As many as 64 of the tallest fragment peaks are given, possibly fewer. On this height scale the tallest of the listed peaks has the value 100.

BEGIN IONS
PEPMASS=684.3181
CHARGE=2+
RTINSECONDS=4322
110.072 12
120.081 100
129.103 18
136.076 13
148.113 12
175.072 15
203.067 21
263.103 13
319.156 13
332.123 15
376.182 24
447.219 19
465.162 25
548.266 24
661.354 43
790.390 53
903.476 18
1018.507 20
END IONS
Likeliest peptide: DSFDIELTAGGDK
Match probability: 0.99
Alternative assignments: -
Formula: C58H90N14O24 | Theoretical neutral mass: 1366.6252 Da | Matched intensity: 92% | Backbone bonds with an ion: 9 of 12 | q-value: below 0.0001 | Species: Streptococcus mutans | Neutral mass: 1366.622 Da | Order not fixed by the main ion series: D1-S2, G11-K13
Matched peaks:
* 120.081 = immonium F
* 790.390 = y8
* 661.354 = y7
* 465.162 = b4
* 376.182 = y4
* 548.266 = y6
* 203.067 = b2
* 1018.507 = y10
* 447.219 = y5
* 129.103 = y1-H2O
* 903.476 = y9
* 175.072 = a2
* 332.123 = b3-H2O
* 263.103 = int FD
* 319.156 = y3

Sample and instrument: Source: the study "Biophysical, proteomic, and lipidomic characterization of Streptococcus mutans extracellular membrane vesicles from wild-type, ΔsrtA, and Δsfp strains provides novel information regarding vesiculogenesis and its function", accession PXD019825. The sample was taken from Streptococcus mutans serotype C. Recorded for this sample: material: cytoplasmic membrane; medium: Terleckyj defined medium; genotype: sfp deletion. enzyme=trypsin. MS instrument: Q Exactive HF.